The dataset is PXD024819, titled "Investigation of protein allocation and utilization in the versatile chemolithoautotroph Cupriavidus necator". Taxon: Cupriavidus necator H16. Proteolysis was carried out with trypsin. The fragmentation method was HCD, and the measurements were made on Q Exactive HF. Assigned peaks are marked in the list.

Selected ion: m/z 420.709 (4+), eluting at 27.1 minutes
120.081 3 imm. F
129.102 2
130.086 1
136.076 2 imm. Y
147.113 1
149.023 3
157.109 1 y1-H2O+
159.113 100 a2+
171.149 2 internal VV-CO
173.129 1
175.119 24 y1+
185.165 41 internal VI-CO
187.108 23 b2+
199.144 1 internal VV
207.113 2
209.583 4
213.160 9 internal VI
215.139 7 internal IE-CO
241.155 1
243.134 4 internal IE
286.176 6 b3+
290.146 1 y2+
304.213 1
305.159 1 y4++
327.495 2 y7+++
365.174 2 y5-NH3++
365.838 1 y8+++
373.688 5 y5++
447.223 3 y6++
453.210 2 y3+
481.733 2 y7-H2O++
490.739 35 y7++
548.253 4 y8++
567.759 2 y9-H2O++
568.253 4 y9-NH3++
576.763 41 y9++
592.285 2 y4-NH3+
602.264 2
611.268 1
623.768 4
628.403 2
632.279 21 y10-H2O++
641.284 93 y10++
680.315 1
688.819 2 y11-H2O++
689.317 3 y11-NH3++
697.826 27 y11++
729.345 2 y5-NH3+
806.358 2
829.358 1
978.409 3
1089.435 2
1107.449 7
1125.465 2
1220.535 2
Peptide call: SVVIEGDSFHRYDR
Confidence: high, 99%
Monoisotopic mass: 1678.8063 Da
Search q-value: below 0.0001
From protein: Phosphoribulokinase, plasmid (cfxP, P19924)
Protein's organism: Cupriavidus necator
Residues the ladder does not order: S1-V2